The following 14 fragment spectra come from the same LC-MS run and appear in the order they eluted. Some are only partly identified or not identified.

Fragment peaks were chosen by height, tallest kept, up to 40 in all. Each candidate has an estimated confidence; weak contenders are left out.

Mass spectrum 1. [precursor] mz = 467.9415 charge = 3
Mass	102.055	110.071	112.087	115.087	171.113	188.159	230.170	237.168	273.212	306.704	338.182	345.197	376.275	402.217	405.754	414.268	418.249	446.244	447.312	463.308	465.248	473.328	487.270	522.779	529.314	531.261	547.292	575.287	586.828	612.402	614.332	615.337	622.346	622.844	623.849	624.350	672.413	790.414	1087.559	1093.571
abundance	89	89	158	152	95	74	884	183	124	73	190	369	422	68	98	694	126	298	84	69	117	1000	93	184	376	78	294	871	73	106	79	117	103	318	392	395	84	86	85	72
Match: (tmt)-DTEPTRPK(tmt) (98%)
Peak assignments: 376.275 = y1 | 473.328 = y2 | 237.168 = y2++ | 414.268 = y5++ | 529.314 = y7++ | 345.197 = b1 | 446.244 = b2 | 575.287 = b3 | 465.248 = b6++ | 612.402 = y3-NH3 | 306.704 = y3-NH3++ | 405.754 = y5-NH3++ | 418.249 = a2 | 547.292 = a3 | 102.055 = imm E | 112.087 = imm R-NH3 | 230.170 = cleaved tag

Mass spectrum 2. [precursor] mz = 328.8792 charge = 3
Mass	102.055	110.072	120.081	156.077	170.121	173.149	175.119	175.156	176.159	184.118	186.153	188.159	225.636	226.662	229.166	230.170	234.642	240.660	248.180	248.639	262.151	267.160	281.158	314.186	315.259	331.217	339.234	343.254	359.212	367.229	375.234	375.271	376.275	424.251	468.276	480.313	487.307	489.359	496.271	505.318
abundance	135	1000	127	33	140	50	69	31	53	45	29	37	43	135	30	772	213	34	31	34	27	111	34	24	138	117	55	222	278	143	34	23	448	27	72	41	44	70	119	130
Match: (ac)-SIGVPIK(tmt) (70%)
Peak assignments: 376.275 = y1 | 489.359 = y2 | 229.166 = y4+++ | 496.271 = b5 | 102.055 = a1 | 230.170 = cleaved tag

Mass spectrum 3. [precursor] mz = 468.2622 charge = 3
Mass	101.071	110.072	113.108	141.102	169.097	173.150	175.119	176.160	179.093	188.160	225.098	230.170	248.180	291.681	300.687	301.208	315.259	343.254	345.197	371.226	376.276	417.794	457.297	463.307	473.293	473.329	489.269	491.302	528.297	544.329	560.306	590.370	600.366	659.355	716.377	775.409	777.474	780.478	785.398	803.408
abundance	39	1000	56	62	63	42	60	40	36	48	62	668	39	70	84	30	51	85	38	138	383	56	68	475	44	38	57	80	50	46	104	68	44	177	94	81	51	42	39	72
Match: (tmt)-LNSDGSHSK(tmt) (98%)
Peak assignments: 376.276 = y1 | 463.307 = y2 | 600.366 = y3 | 300.687 = y3++ | 343.254 = b1 | 457.297 = b2 | 544.329 = b3 | 659.355 = b4 | 716.377 = b5 | 803.408 = b6 | 291.681 = y3-H2O++ | 785.398 = b6-H2O | 315.259 = a1 | 775.409 = a6 | 225.098 = SH internal | 110.072 = imm H | 230.170 = cleaved tag

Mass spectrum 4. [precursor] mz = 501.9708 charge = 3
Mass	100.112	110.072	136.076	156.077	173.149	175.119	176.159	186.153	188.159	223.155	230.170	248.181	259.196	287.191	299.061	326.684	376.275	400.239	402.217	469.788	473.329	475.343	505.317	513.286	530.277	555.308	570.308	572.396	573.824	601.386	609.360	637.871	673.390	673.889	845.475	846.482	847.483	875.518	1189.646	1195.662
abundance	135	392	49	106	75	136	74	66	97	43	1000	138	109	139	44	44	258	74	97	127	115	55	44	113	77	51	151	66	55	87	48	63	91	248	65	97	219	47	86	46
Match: (tmt)-GPEK(tmt)EEK(tmt) (90%)
Peak assignments: 376.275 = y1 | 505.317 = y2 | 609.360 = y6++ | 287.191 = b1 | 513.286 = b3 | 259.196 = a1 | 230.170 = cleaved tag

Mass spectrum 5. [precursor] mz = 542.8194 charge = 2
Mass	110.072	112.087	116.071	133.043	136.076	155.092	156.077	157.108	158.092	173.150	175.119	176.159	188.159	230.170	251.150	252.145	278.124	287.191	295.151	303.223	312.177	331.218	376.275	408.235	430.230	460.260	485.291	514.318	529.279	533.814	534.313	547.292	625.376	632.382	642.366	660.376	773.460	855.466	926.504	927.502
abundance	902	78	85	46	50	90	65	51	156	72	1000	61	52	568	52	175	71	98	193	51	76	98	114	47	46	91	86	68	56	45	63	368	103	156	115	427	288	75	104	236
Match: (tmt)-TESIIHR (99%)
Peak assignments: 175.119 = y1 | 312.177 = y2 | 625.376 = y5 | 331.218 = b1 | 460.260 = b2 | 547.292 = b3 | 660.376 = b4 | 773.460 = b5 | 157.108 = y1-H2O | 158.092 = y1-NH3 | 295.151 = y2-NH3 | 408.235 = y3-NH3 | 529.279 = b3-H2O | 642.366 = b4-H2O | 303.223 = a1 | 632.382 = a4 | 533.814 = prec-H2O++ | 251.150 = IH internal | 110.072 = imm H | 112.087 = imm R-NH3 | 230.170 = cleaved tag

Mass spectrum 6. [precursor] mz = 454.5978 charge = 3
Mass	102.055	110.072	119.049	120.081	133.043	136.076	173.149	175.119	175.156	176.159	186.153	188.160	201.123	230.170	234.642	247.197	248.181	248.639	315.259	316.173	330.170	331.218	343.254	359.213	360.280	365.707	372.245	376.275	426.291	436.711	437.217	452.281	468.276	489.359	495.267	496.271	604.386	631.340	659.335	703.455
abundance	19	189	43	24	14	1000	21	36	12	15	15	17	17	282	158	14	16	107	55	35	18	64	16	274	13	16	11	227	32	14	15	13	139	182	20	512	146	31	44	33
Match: (tmt)-EHYVDLK(tmt) (99%)
Peak assignments: 376.275 = y1 | 489.359 = y2 | 604.386 = y3 | 703.455 = y4 | 359.213 = b1 | 496.271 = b2 | 248.639 = b2++ | 659.335 = b3 | 330.170 = b3++ | 437.217 = b5++ | 331.218 = a1 | 468.276 = a2 | 631.340 = a3 | 102.055 = imm E | 110.072 = imm H | 136.076 = imm Y | 230.170 = cleaved tag

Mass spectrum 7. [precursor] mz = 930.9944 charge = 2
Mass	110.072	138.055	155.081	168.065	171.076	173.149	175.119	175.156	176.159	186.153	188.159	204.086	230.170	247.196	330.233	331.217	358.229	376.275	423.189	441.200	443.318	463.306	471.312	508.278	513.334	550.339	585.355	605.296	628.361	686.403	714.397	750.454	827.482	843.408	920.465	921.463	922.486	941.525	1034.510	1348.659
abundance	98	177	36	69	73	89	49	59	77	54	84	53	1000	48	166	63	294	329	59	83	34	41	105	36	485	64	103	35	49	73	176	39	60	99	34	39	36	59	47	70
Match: (tmt)-QLNEINYEDHK(tmt) (99%)
Peak assignments: 376.275 = y1 | 513.334 = y2 | 628.361 = y3 | 920.465 = y5 | 1034.510 = y6 | 358.229 = b1 | 471.312 = b2 | 585.355 = b3 | 714.397 = b4 | 827.482 = b5 | 941.525 = b6 | 1348.659 = b9 | 330.233 = a1 | 443.318 = a2 | 686.403 = a4 | 922.486 = prec-NH3++ | 110.072 = imm H | 230.170 = cleaved tag | 921.463 = y5 M+1

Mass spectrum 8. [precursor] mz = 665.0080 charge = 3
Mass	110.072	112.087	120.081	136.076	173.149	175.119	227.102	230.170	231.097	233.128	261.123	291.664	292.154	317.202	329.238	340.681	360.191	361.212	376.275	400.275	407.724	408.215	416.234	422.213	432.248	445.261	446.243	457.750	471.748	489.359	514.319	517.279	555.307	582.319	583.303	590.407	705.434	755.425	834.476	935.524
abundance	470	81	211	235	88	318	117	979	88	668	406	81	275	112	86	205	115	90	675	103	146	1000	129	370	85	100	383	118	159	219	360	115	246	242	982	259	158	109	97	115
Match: (tmt)-VANPSGNLTETYVQDR (55%)
Peak assignments: 175.119 = y1 | 329.238 = b1 | 400.275 = b2 | 514.319 = b3 | 755.425 = b6 | 112.087 = imm R-NH3 | 136.076 = imm Y | 230.170 = cleaved tag
Likely co-fragmented peptide: (tmt)-SQHPYVLTEDTLK(tmt), charge 3, m/z 663.71; its peaks: 376.275 = y1 | 445.261 = b2 | 489.359 = y2 | 582.319 = b3 | 590.407 = y3 | 705.434 = y4 | 834.476 = y5 | 935.524 = y6

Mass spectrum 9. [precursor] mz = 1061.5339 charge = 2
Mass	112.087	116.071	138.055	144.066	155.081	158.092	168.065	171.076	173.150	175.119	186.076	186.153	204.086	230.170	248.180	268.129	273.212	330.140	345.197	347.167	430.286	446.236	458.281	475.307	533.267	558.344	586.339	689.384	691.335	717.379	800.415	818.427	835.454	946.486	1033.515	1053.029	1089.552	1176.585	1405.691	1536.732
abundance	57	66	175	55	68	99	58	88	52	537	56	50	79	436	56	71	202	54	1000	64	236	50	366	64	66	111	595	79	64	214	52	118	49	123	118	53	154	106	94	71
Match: (tmt)-DIQMTQSPSTLSASVGDR (99%)
Peak assignments: 175.119 = y1 | 347.167 = y3 | 446.236 = y4 | 533.267 = y5 | 691.335 = y7 | 1089.552 = y11 | 1176.585 = y12 | 1405.691 = y14 | 1536.732 = y15 | 345.197 = b1 | 458.281 = b2 | 586.339 = b3 | 717.379 = b4 | 818.427 = b5 | 946.486 = b6 | 1033.515 = b7 | 158.092 = y1-NH3 | 330.140 = y3-NH3 | 800.415 = b5-H2O | 430.286 = a2 | 558.344 = a3 | 689.384 = a4 | 1053.029 = prec-NH3++ | 112.087 = imm R-NH3 | 230.170 = cleaved tag

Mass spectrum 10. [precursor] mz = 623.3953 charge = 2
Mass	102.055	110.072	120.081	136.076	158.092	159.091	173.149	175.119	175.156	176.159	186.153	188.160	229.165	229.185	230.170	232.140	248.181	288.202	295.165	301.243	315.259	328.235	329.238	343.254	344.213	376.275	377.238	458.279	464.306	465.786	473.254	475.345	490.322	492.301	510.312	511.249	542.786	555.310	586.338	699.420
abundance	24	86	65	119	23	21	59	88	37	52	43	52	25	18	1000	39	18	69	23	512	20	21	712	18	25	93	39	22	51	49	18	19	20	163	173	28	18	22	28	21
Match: (tmt)-LDAELVK(tmt) (30%)
Peak assignments: 376.275 = y1 | 475.345 = y2 | 343.254 = b1 | 458.279 = b2 | 315.259 = a1 | 102.055 = imm E | 230.170 = cleaved tag

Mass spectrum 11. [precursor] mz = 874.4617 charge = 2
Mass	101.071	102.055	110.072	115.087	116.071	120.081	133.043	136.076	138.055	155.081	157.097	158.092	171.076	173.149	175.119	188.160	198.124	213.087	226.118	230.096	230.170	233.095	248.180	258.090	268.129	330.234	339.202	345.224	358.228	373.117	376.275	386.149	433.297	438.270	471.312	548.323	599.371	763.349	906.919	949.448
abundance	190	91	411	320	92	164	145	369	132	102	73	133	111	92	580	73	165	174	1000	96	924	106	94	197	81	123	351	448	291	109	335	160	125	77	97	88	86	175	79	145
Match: (tmt)-QIQSLTC(cam)EVDGLR (70%)
Peak assignments: 175.119 = y1 | 345.224 = y3 | 949.448 = y8 | 358.228 = b1 | 471.312 = b2 | 599.371 = b3 | 158.092 = y1-NH3 | 330.234 = a1 | 101.071 = imm Q | 102.055 = imm E | 133.043 = imm C(cam) | 230.170 = cleaved tag

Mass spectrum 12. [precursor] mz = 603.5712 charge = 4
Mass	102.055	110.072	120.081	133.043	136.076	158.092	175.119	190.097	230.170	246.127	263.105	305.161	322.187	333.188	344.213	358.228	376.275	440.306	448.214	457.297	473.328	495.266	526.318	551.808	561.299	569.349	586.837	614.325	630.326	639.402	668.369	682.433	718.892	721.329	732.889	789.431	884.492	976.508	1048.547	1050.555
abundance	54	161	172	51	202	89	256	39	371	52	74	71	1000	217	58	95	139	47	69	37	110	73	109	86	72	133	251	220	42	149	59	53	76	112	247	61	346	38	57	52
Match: (tmt)-NLNEK(tmt)DYELLC(cam)LDGTR (99%)
Peak assignments: 175.119 = y1 | 333.188 = y3 | 448.214 = y4 | 561.299 = y5 | 721.329 = y6 | 344.213 = b1 | 457.297 = b2 | 586.837 = b6++ | 668.369 = b7++ | 732.889 = b8++ | 789.431 = b9++ | 158.092 = y1-NH3 | 102.055 = imm E | 133.043 = imm C(cam) | 136.076 = imm Y | 230.170 = cleaved tag

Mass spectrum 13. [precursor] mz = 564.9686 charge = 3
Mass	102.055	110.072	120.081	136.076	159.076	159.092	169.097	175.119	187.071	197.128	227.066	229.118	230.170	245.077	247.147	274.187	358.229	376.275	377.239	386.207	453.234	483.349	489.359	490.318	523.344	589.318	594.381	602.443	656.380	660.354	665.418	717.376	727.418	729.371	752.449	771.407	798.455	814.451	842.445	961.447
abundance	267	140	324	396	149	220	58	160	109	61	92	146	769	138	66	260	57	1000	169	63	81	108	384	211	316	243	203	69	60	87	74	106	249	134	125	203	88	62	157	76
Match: (tmt)-QQQDYWLIDVR (90%)
Peak assignments: 175.119 = y1 | 274.187 = y2 | 358.229 = b1 | 729.371 = b4 | 136.076 = imm Y | 159.092 = imm W | 230.170 = cleaved tag

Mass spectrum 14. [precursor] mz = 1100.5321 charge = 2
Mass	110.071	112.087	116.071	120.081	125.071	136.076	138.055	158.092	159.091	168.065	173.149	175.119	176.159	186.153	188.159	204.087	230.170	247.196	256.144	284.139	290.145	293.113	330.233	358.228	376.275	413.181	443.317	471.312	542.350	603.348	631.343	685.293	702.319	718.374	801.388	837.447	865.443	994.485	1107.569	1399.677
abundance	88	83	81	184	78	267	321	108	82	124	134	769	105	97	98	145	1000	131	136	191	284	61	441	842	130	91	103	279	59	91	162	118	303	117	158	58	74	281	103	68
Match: (tmt)-QLC(cam)SFEIYEVPWEDR (99%)
Peak assignments: 175.119 = y1 | 290.145 = y2 | 702.319 = y5 | 801.388 = y6 | 358.228 = b1 | 471.312 = b2 | 631.343 = b3 | 718.374 = b4 | 865.443 = b5 | 994.485 = b6 | 1107.569 = b7 | 1399.677 = b9 | 158.092 = y1-NH3 | 685.293 = y5-NH3 | 330.233 = a1 | 443.317 = a2 | 603.348 = a3 | 837.447 = a5 | 256.144 = PW-CO internal | 284.139 = PW internal | 293.113 = YE internal | 413.181 = PWE internal | 112.087 = imm R-NH3 | 120.081 = imm F | 136.076 = imm Y | 159.091 = imm W | 230.170 = cleaved tag

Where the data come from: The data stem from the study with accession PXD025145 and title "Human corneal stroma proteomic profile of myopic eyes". Source species: Homo sapiens. Enzymatic digestion was performed using trypsin. Precursors were fragmented using HCD; instrument: Q Exactive.